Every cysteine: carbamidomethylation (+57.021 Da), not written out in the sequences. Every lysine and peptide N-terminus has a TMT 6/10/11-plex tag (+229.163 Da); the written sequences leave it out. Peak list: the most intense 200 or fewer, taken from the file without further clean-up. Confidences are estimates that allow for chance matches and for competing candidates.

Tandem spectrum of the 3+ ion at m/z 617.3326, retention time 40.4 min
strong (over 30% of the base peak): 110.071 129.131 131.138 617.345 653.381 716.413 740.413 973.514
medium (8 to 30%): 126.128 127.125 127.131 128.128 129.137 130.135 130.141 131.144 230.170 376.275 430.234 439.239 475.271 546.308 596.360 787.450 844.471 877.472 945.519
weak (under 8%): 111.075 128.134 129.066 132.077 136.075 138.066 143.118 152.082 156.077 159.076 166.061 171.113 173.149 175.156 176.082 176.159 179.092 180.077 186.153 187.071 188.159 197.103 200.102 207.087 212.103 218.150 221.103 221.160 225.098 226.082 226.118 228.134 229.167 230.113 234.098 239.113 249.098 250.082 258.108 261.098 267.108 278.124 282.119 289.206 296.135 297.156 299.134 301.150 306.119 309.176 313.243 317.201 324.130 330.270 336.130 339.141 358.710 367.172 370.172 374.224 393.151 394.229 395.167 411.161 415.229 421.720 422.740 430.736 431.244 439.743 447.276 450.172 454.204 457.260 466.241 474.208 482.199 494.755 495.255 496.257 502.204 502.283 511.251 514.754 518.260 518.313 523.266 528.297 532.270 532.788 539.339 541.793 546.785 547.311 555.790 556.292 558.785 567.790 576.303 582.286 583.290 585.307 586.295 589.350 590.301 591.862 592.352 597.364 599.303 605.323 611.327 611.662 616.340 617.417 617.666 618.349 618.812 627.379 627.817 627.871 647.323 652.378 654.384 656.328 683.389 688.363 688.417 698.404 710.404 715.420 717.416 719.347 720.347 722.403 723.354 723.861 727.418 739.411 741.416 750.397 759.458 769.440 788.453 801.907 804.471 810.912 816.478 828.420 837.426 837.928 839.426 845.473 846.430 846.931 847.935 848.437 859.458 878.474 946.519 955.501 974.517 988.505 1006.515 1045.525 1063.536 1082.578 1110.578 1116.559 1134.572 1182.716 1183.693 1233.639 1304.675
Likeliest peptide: SGTAAVAGEHSGGYK
Match confidence: almost certain, 99%
Not ruled out: none close
Modified residues: only the fixed ones
Chemical formula: C74[13C]8H130N20[15N]2O26
Monoisotopic mass: 1848.9736 Da
Mass error: +1.3 ppm
Explained intensity: 81%
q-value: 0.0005
From protein: Levy, isoform A (levy, Q9W1N3)
Position in protein: 22-36
Observed mass: 1848.976 Da
Cleavage: one end was not made by the enzyme
Order taken from the database: none
Peaks accounted for:
imm H 110.071
y_5 740.413
y_4 653.381
reporter 131.138
b_9 973.514
b_6 716.413
reporter 129.131
b_4 546.308
reporter 128.128
reporter 126.128
b_8 844.471
intact tag 230.170
b_7 787.450
reporter 127.125
reporter 130.135
reporter 130.141
a_9 945.519
y_1 376.275
y_3 596.360
y_6-H2O²⁺ 430.234
reporter 127.131
y_6²⁺ 439.239
reporter 131.144
reporter 129.137
b_3 475.271
y_6 877.472
int HS 225.098
b_10²⁺ 555.790
reporter 128.134
a_6 688.417
y_2 539.339
prec-H2O³⁺ 611.327
y_9 1134.572
y_8 1063.536
y_5 isotope 741.416
int EH 267.108
a_4 518.313
y_5-H2O 722.403
b_9 isotope 974.517
int GEH 324.130
b_1 317.201
b_11²⁺ 599.303
y_4 isotope 654.384
b_13²⁺ 656.328
a_3 447.276
b_10-H2O²⁺ 546.785
int AGEH 395.167
int EH-H2O 249.098
b_11-H2O²⁺ 590.301
b_2 374.224
int GE 187.071
int HS-CO 197.103
b_6 isotope 717.416
y_9²⁺ 567.790
b_8 isotope 845.473
y_6-H2O 859.458
imm Y 136.075
y_9-H2O²⁺ 558.785
y_8-H2O²⁺ 523.266
a_9 isotope 946.519
int GEH-H2O 306.119
b_12²⁺ 627.817
y_8²⁺ 532.270
int AG 129.066
y_9-H2O 1116.559
int AGE 258.108
int EH-CO 239.113
b_7 isotope 788.453
a_1 289.206
a_7 759.458
int HS-H2O 207.087
b_4-H2O 528.297
y_6²⁺ isotope 439.743
int AV 171.113
prec-H2O³⁺ isotope 611.662
b_3-H2O 457.260
int VAG 228.134
int HSGG 339.141
b_10 1110.578
y_10 1233.639
y_8-H2O 1045.525
imm H isotope 111.075
a_8 816.478
b_10²⁺ isotope 556.292
y_6 isotope 878.474
y_6-H2O²⁺ isotope 430.736
y_7-H2O²⁺ 494.755
int GTA 230.113
y_7 1006.515
int GTAA 301.150
int AV-CO 143.118
b_4 isotope 547.311
int HSG 282.119
y_3 isotope 597.364
int GTA-H2O 212.103
b_9-H2O 955.501
y_7-H2O 988.505
int GT 159.076
int GEHS 411.161
b_13-H2O²⁺ 647.323
b_6-H2O 698.404
y_11 1304.675
b_7-H2O 769.440
a_10 1082.578
y_12²⁺ 688.363

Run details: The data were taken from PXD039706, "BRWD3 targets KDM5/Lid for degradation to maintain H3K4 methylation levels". Taxonomy: Drosophila melanogaster. Conditions of this sample: material: embryos; time: 18-24 h after egg laying; extract: anti-HA immunoprecipitation; mixed conditions: BRWD3-HA IP and Oregon-R control IP, 3 replicates each. Proteolysis was carried out with trypsin. The instrument was Orbitrap Fusion, and the fragmentation method was HCD.